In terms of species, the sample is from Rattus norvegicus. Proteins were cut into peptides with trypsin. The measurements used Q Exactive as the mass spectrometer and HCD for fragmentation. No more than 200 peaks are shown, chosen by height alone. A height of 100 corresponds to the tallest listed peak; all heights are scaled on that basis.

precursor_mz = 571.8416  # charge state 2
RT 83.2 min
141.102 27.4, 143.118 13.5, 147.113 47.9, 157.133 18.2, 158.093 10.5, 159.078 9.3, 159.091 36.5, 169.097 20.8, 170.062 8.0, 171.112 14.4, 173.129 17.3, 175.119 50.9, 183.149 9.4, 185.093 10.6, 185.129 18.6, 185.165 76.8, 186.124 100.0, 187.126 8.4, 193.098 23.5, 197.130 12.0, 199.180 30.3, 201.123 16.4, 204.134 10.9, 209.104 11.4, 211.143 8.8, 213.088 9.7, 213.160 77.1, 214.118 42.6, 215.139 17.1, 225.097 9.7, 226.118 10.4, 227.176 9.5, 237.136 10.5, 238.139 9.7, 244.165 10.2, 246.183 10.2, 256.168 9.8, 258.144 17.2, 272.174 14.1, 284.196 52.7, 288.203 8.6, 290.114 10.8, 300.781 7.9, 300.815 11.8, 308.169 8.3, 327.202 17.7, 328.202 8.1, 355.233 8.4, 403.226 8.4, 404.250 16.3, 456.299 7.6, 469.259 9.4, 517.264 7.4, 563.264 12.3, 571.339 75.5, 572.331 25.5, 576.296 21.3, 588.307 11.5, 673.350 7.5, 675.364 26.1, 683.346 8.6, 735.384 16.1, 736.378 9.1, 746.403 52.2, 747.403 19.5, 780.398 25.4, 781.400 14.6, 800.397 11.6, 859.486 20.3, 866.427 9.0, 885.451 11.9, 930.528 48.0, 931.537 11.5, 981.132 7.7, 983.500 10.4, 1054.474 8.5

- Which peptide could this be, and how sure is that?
  1) IVAIAVGDSAVK [very strong]

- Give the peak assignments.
  213.160: b2, 185.165: a2, 284.196: b3, 746.403: y8, 930.528: y10, 147.113: y1, 675.364: y7, 576.296: y6, 859.486: y9, 747.403: y8 M+1, 258.144: SAV internal, 404.250: y4, 931.537: y10 M+1, 246.183: y2, 355.233: VAIA internal

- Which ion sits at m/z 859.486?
  mz=859.486; ion=y9; description=the last 9 residues (IAVGDSAVK), charge 1+

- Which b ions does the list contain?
  b2 and b3.

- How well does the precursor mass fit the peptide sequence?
  Calculated m/z 571.8426 implies an error of -1.8 ppm.

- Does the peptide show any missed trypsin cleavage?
  No missed cleavages.